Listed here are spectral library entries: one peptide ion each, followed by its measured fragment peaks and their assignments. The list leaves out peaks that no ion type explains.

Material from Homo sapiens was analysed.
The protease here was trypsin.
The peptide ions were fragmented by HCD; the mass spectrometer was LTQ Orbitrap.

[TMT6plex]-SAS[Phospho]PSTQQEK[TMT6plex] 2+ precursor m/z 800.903
Mz 751.913 Int 100 precursor-H3PO4 2+
Mz 457.260 Int 36 b3-H3PO4
Mz 1046.566 Int 28 y7
Mz 230.170 Int 20 whole tag
Mz 376.275 Int 12 y1
Mz 791.896 Int 8 precursor-H2O 2+
Mz 317.202 Int 6 b1
Mz 1127.550 Int 3 b9-H3PO4
Mz 505.319 Int 3 y2
Mz 388.239 Int 3 b2
Mz 862.482 Int 2 y5
Mz 1115.592 Int 2 y8-H3PO4
Mz 633.376 Int 2 y3
Mz 949.513 Int 2 y6
Reliability: 99%

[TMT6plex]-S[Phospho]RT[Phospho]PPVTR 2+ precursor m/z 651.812
Mz 569.340 Int 100 y5
Mz 602.825 Int 75 precursor-H3PO4 2+
Mz 175.119 Int 16 y1
Mz 636.306 Int 9 b3-H3PO4
Mz 230.170 Int 9 whole tag
Mz 551.330 Int 8 y5-H2O
Mz 552.312 Int 5 y5-NH3
Mz 276.167 Int 4 y2
Mz 455.293 Int 3 b2-H3PO4
Mz 112.087 Int 3 R-NH3 immonium
Mz 472.287 Int 3 y4
Reliability: 99%

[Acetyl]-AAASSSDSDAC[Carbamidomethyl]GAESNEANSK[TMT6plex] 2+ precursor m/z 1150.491
Mz 978.504 Int 100 y7
Mz 256.129 Int 94 b3
Mz 185.092 Int 86 b2
Mz 1235.605 Int 84 y10
Mz 648.387 Int 79 y4
Mz 577.350 Int 71 y3
Mz 463.308 Int 67 y2
Mz 1107.547 Int 56 y8
Mz 376.275 Int 46 y1
Mz 343.162 Int 46 b4
Mz 1395.634 Int 41 y11
Mz 230.170 Int 40 whole tag
Mz 325.150 Int 37 b4-H2O
Mz 412.182 Int 36 b5-H2O
Mz 891.473 Int 33 y6
Mz 777.430 Int 33 y5
Mz 1178.579 Int 19 y9
Mz 1378.617 Int 16 y11-NH3
Mz 1466.672 Int 15 y12
Mz 1090.525 Int 14 y8-NH3
Mz 230.113 Int 13 AAS internal
Mz 1089.539 Int 13 y8-H2O
Mz 499.213 Int 13 b6-H2O
Mz 203.067 Int 12 SD internal
Mz 816.297 Int 12 b9-H2O
Mz 961.486 Int 11 y7-NH3
Mz 377.129 Int 8 SSSD internal
Mz 315.130 Int 7 NEA internal
Mz 228.134 Int 6 a3
Mz 1218.589 Int 6 y10-NH3
Mz 157.097 Int 6 a2
Mz 244.093 Int 6 NE internal
Mz 212.103 Int 6 AAS-H2O internal
Mz 159.076 Int 5 AS internal
Mz 289.097 Int 5 AC[Carbamidomethyl]G internal
Reliability: 99%

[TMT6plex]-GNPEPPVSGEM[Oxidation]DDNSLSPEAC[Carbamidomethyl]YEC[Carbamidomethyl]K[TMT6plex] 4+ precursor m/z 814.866
Mz 627.328 Int 100 b4
Mz 665.348 Int 33 y3
Mz 536.305 Int 32 y2
Mz 401.234 Int 29 b2
Mz 376.275 Int 25 y1
Mz 828.409 Int 20 y4
Mz 599.333 Int 18 a4
Mz 920.501 Int 17 b7
Mz 1285.571 Int 16 y8
Mz 227.102 Int 15 PE internal
Mz 298.139 Int 13 PEA internal
Mz 136.075 Int 11 Y immonium
Mz 230.170 Int 11 whole tag
Mz 988.438 Int 10 y5
Mz 1059.484 Int 9 y6
Mz 643.289 Int 8 y8 2+
Mz 1007.530 Int 7 b8
Mz 294.181 Int 7 PPV internal
Mz 199.107 Int 7 PE-CO internal
Mz 892.509 Int 6 a7
Mz 567.277 Int 5 PPVSGE internal
Mz 458.169 Int 5 PEAC[Carbamidomethyl] internal
Mz 724.380 Int 4 b5
Mz 133.042 Int 4 C(cam) immonium
Mz 314.133 Int 4 SPE internal
Mz 1372.597 Int 2 y9
Mz 185.092 Int 2 SP internal
Mz 102.054 Int 2 E immonium
Mz 381.212 Int 2 PPVS internal
Mz 293.112 Int 2 YE internal
Mz 647.336 Int 2 y3-H2O
Mz 686.806 Int 2 y9 2+
Mz 373.239 Int 2 a2
Reliability: 99%